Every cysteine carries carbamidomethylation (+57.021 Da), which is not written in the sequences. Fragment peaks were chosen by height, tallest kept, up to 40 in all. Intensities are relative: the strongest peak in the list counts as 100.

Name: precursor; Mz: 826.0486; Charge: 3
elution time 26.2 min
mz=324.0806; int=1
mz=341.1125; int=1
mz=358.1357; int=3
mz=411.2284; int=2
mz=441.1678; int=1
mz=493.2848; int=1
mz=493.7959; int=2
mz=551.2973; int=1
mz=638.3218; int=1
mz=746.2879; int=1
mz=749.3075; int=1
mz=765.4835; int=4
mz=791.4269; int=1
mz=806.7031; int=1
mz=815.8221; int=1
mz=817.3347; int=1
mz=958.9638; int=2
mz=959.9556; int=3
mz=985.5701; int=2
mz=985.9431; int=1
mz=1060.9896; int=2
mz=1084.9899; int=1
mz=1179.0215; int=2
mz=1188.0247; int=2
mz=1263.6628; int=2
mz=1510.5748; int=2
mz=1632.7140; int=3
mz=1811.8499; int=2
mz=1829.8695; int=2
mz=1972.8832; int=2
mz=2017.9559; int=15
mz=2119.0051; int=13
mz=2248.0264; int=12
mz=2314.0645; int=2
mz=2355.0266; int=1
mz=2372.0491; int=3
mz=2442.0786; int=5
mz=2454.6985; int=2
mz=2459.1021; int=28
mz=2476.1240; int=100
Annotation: y3 at 411.23, y6 at 765.48, y8 at 985.57, y8++ at 493.28, y10 at 1263.66, y14 at 1829.87, y15++ at 958.96, y16 at 2017.96, y17 at 2119.01, y18 at 2248.03, b3 at 358.14, b12++ at 746.29, y14-H2O at 1811.85, b3-NH3 at 341.11, b4-H2O at 441.17, parent at 2476.12
Call: NNETTSCKYDYDGYKILTYK
Estimated confidence: 0.90
Calculated mass: 2475.1264 Da; Precursor error: -1.0 ppm; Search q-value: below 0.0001; Taxon: Escherichia coli; Order not shown by the fragments: C7-D10, Y11-D12, G13-Y14, K15-L17, T18-K20

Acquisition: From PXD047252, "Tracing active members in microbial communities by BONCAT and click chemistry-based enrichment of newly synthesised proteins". Organisms in this study: Saccharomyces cerevisiae and Escherichia coli str. K-12 substr. W3110. The study develops a workflow to enrich newly synthesised proteins labelled by BONCAT (azidohomoalanine) using click chemistry and streptavidin affinity capture for metaproteomics. It was tested on a mixture of AHA-labelled E. coli shifted from glucose to lactose and unlabelled yeast. It was then applied to a laboratory biogas reactor community shifted from glucose to ethanol. Sample details: extract: newly synthesised protein eluate (amino acid-blocked streptavidin beads). The digesting enzyme was trypsin. Which instrument? Bruker Daltonics timsTOF series.